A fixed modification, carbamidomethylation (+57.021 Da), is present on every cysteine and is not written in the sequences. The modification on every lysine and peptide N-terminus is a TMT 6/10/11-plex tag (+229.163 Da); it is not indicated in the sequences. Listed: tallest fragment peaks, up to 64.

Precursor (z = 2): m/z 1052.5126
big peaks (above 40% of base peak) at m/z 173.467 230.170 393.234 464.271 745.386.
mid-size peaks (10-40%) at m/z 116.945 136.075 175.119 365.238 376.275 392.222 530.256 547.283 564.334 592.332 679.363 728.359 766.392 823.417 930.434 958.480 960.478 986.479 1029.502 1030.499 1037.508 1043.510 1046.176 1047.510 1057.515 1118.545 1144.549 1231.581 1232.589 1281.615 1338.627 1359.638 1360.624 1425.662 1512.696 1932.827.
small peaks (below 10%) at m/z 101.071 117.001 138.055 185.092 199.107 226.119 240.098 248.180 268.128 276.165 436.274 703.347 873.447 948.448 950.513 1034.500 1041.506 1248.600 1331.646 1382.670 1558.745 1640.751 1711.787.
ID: YAQSSGYASSQPTPSSTR - 0.99
Modifications: only the fixed ones; Bond coverage: 14 of 17; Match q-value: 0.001; Taxon: Chaetomium thermophilum; Residues whose order the peaks leave open: P12-T13, P14-S16
Peak labels: y1 (175.12), y2 (276.17), y5 (547.28), y7 (745.39), y8 (873.45), y9 (960.48), y10 (1047.51), y11 (1118.55), y12 (1281.62), y13 (1338.63), y14 (1425.66), y15 (1512.70), y16 (1640.75), y17 (1711.79), b1 (393.23), b2 (464.27), b3 (592.33), b4 (679.36), b5 (766.39), b6 (823.42), b7 (986.48), b8 (1057.52), b9 (1144.55), b10 (1231.58), b11 (1359.64), y5-NH3 (530.26), y7-NH3 (728.36), y10-H2O (1029.50), a1 (365.24), a2 (436.27), a3 (564.33), a7 (958.48), a11 (1331.65), precursor-H2O++ (1043.51), int. PS (185.09), int. PT (199.11), int. QP (226.12), Imm-Q (101.07), Imm-Y (136.08), intact tag (230.17), b10 isotope (1232.59)

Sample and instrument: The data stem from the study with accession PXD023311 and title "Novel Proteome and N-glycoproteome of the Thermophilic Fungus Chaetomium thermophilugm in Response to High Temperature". The specimen is from Thermochaetoides thermophila. Experimental condition: strain: CGMCC 3.17990; material: mycelium; medium: CCM medium; time: 3 days growth; temperature: 30, 50 and 55 °C mixed in one TMT set; fraction: 1. The protein sample was treated with trypsin for digestion. The measurements used Q Exactive Plus as the mass spectrometer and HCD for fragmentation.